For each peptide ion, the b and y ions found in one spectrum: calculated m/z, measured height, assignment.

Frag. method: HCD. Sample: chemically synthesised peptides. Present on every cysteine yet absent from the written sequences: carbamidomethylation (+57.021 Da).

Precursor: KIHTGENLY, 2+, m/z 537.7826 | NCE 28
893.484[130] "b8";
833.379[30] "y7";
780.400[360] "b7";
696.320[30] "y6";
666.357[70] "b6";
537.314[20] "b5";
480.293[60] "b4";
447.246[320] "b8++";
409.208[20] "y3";
390.704[380] "b7++";
379.245[230] "b3";
333.682[20] "b6++";
295.165[260] "y2";
242.186[50] "b2";
182.081[999] "y1"

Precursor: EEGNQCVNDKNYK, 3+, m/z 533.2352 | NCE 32
1168.542[13] "y9";
1040.483[149] "y8";
880.452[203] "y7";
781.384[459] "y6";
734.828[81] "y12++";
670.307[999] "y11++";
667.341[162] "y5";
644.765[54] "b11++";
641.796[203] "y10++";
584.774[364] "y9++";
552.314[270] "y4";
520.745[959] "y8++";
440.730[459] "y7++";
424.219[230] "y3";
391.196[513] "y6++";
334.174[67] "y5++";
310.176[203] "y2";
276.661[54] "y4++";
259.092[122] "b2";
147.113[243] "y1"

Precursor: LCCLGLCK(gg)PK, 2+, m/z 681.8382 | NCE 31
1249.585[110] "y9";
1119.511[120] "b8";
1089.554[909] "y8";
929.524[470] "y7";
816.440[999] "y6";
759.418[150] "y5";
646.334[290] "y4";
625.296[140] "y9++";
486.303[150] "y3";
434.153[300] "b3";
274.122[420] "b2";
244.166[170] "y2"

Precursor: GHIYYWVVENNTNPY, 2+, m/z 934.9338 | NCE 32
1590.734[20] "b13";
1261.600[10] "b10";
1147.557[30] "b9";
1018.515[80] "b8";
919.446[160] "b7";
820.378[130] "b6";
634.298[110] "b5";
471.235[90] "b4";
393.177[50] "y3";
308.172[190] "b3";
279.134[999] "y2";
195.088[140] "b2";
182.081[20] "y1"

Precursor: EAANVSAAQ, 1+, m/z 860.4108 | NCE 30
714.342[350] "b8";
660.331[200] "y7";
643.305[539] "b7";
572.267[290] "b6";
485.235[999] "b5";
475.251[170] "y5";
386.167[939] "b4";
376.183[320] "y4";
272.124[310] "b3";
218.114[559] "y2";
201.087[180] "b2";
147.076[619] "y1"

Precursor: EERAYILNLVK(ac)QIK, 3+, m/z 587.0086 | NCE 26
1201.658[60] "b10";
1102.589[170] "b9";
997.640[90] "y8";
989.505[569] "b8";
884.556[669] "y7";
875.462[400] "b7";
806.956[20] "b13++";
770.513[380] "y6";
762.378[999] "b6";
750.967[10] "y12++";
750.414[10] "b12++";
686.385[20] "b11++";
657.429[969] "y5";
649.294[310] "b5";
558.361[989] "y4";
551.798[190] "b9++";
499.324[60] "y8++";
495.256[220] "b8++";
442.782[70] "y7++";
438.235[80] "b7++";
388.255[90] "y3";
385.760[130] "y6++";
381.693[70] "b6++";
329.218[130] "y5++";
325.151[30] "b5++";
279.684[20] "y4++";
260.197[40] "y2";
147.113[110] "y1"

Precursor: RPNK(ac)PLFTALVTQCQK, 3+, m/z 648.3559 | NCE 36
1195.614[30] "y10";
1180.684[120] "b10";
1067.600[470] "b9";
1048.546[150] "y9";
996.562[140] "b8";
947.498[170] "y8";
895.515[210] "b7";
876.461[280] "y7";
763.377[619] "y6";
748.446[699] "b6";
664.308[999] "y5";
563.261[200] "y4";
538.310[659] "b4";
534.303[120] "b9++";
498.785[290] "b8++";
448.261[80] "b7++";
435.202[480] "y3";
374.727[90] "b6++";
318.185[300] "b5++";
275.171[90] "y2";
269.658[509] "b4++";
254.161[80] "b2";
147.113[140] "y1"

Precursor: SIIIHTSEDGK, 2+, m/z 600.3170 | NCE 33
1053.521[30] "b10";
999.511[340] "y9";
996.500[100] "b9";
886.427[509] "y8";
881.473[20] "b8";
773.342[929] "y7";
665.398[60] "b6";
636.284[629] "y6";
564.350[100] "b5";
556.801[50] "y10++";
535.236[280] "y5";
500.259[370] "y9++";
448.204[50] "y4";
443.717[240] "y8++";
427.292[70] "b4";
387.175[519] "y7++";
319.161[160] "y3";
314.207[779] "b3";
204.134[649] "y2";
201.123[999] "b2";
147.113[140] "y1"

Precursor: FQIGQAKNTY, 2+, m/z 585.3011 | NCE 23
988.521[60] "b9";
894.468[629] "y8";
887.473[70] "b8";
781.384[460] "y7";
773.430[20] "b7";
724.362[50] "y6";
645.336[40] "b6";
596.304[120] "y5";
574.298[40] "b5";
525.267[80] "y4";
511.767[40] "y9++";
494.764[160] "b9++";
447.738[30] "y8++";
446.240[30] "b4";
444.240[20] "b8++";
397.172[20] "y3";
389.218[170] "b3";
283.129[120] "y2";
276.134[999] "b2";
182.081[190] "y1"

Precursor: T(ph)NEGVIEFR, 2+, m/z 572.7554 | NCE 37
963.489[180] "y8";
849.446[210] "y7";
720.404[999] "y6";
663.382[170] "y5";
564.314[619] "y4";
451.230[250] "y3";
322.187[470] "y2";
175.119[260] "y1"

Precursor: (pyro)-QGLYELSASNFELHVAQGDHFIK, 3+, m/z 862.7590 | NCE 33
1540.791[40] "y13";
1393.722[100] "y12";
1264.680[180] "y11";
1151.596[440] "y10";
1071.534[130] "y19++";
1014.537[300] "y9";
1007.013[390] "y18++";
950.471[739] "y17++";
915.468[619] "y8";
906.955[250] "y16++";
871.923[330] "b16++";
871.436[290] "y15++";
844.431[140] "y7";
827.920[90] "y14++";
774.367[50] "b7";
770.899[110] "y13++";
716.373[230] "y6";
697.365[60] "y12++";
687.335[100] "b6";
659.351[40] "y5";
632.844[60] "y11++";
576.301[120] "y10++";
574.251[619] "b5";
544.324[440] "y4";
445.208[999] "b4";
407.265[200] "y3";
282.145[150] "b3";
260.197[150] "y2";
147.113[160] "y1"

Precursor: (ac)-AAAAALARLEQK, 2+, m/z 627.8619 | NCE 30
1141.669[20] "y11";
1108.611[200] "b11";
1070.632[130] "y10";
999.595[539] "y9";
980.552[500] "b10";
928.557[689] "y8";
857.520[480] "y7";
851.510[100] "b9";
744.436[460] "y6";
738.426[90] "b8";
673.399[130] "y5";
582.325[10] "b7";
571.338[310] "y11++";
535.819[320] "y10++";
517.298[60] "y4";
511.287[80] "b6";
500.301[230] "y9++";
464.782[130] "y8++";
429.264[30] "y7++";
404.214[40] "y3";
398.203[500] "b5";
369.716[10] "b8++";
327.166[789] "b4";
275.171[260] "y2";
256.129[999] "b3";
185.092[659] "b2";
147.113[160] "y1"